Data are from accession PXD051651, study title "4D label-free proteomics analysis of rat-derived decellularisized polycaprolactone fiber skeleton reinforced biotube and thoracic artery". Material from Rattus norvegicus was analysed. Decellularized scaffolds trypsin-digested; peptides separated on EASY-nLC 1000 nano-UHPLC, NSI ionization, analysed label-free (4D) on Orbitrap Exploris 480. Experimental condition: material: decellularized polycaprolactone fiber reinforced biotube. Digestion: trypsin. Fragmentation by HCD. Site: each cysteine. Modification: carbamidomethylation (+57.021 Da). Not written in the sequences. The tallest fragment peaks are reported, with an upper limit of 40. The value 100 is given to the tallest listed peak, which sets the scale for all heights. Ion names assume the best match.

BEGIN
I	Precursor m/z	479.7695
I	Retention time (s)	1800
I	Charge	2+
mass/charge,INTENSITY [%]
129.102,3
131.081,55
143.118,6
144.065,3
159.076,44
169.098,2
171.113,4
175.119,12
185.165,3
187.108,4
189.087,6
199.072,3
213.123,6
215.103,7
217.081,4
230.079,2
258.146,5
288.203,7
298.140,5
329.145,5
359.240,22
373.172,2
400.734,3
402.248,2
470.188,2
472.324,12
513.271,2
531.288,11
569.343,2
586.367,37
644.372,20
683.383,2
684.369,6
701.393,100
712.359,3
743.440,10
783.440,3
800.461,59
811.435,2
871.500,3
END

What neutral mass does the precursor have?
That works out to 957.524 Da: (m/z − 1.00728) × 2.

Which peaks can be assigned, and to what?
y1 +R at 175.12; y2 +L at 288.20; y3 +A at 359.24; y4 +L at 472.32; y5 +N at 586.37; y6 +D at 701.39; y7 +V at 800.46; y7++ at 400.73; y8 +A at 871.50; b2 +SA at 159.08; b3 +V at 258.15; b4 +D at 373.17; y5-NH3 at 569.34; y6-H2O at 683.38; y6-NH3 at 684.37; y7-NH3 at 783.44; b5-NH3 at 470.19; a2 at 131.08; internal AV-CO at 143.12; internal AV at 171.11; internal VD-CO at 187.11; internal VD at 215.10; internal DN at 230.08; internal VDN at 329.15

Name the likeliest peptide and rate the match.
SAVDNLALR
Est. probability: 99%

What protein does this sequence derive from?
Olfactomedin-like protein 1 (Olfml1, Q66H86), residues 83 to 91.

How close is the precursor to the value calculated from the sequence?
That is an error of +0.1 ppm, since the calculated m/z is 479.7694.